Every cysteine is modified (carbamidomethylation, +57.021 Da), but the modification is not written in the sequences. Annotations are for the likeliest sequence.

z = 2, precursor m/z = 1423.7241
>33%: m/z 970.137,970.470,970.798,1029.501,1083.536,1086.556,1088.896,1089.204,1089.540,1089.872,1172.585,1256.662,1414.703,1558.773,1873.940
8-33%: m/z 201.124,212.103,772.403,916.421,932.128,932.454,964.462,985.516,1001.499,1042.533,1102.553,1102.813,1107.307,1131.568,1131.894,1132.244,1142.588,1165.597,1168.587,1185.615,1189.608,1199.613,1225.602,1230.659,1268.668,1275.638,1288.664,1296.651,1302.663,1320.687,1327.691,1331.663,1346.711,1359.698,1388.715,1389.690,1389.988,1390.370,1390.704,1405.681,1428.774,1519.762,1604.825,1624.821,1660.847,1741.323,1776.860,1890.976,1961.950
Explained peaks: y10 at 1042.53 | y11 at 1189.61 | y12 at 1288.66 | y18 at 1873.94 | b11 at 1131.57 | b15 at 1558.77 | precursor-H2O^2 at 1414.70
Peptide candidates: {"GFLQEGDLISAEVQAVFSDGAVSLHTR": "uncertain"}

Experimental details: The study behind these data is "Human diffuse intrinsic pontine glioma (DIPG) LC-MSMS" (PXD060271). Material from Homo sapiens was analysed. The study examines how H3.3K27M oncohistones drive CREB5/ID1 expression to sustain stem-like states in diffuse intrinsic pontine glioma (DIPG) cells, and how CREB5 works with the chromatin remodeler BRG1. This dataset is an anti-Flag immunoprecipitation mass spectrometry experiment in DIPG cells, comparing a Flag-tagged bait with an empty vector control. Sample conditions: material: cells; extract: anti-Flag immunoprecipitation. Proteins were digested with trypsin. Note that the data were acquired on Q Exactive HF with HCD fragmentation.